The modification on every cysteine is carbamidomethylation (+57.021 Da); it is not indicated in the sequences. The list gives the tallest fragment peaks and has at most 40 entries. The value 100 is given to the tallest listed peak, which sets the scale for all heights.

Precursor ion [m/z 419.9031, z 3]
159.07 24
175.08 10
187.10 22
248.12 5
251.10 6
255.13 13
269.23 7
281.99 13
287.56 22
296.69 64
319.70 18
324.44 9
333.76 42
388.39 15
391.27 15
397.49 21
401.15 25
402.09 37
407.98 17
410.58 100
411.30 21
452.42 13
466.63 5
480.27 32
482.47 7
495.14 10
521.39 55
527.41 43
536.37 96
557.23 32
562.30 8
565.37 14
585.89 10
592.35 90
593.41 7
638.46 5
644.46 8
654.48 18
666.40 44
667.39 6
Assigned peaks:
y4: 495.14
y4^2: 248.12
y5 +P: 592.35
y5^2: 296.69
y9^2: 536.37
y10^2 +V: 585.89
y10^3: 391.27
b2 +SV: 187.10
b5^2 +RPP: 269.23
b6 +E: 666.40
b6^2: 333.76
a2: 159.07
y5 iso1: 593.41
b6 iso1: 667.39
Rank 1: SVRPPEPYKGK
Confidence: 0.99
Mods: none
Formula: C57H92N16O16
Explained intensity: 44%
Bonds covered: 5 of 10
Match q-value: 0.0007
Organism: Staphylococcus aureus

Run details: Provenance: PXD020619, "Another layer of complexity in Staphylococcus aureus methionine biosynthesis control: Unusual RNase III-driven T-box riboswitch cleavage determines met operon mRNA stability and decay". The sample was taken from Staphylococcus aureus subsp. aureus str. Newman. Sample details: strain: Newman; material: cells; medium: chemically defined medium without methionine; treatment: methionine addition after methionine deprivation; dose: 10 mM methionine. The protease used was trypsin. Fragment masses are of low resolution, good to about 0.5 m/z.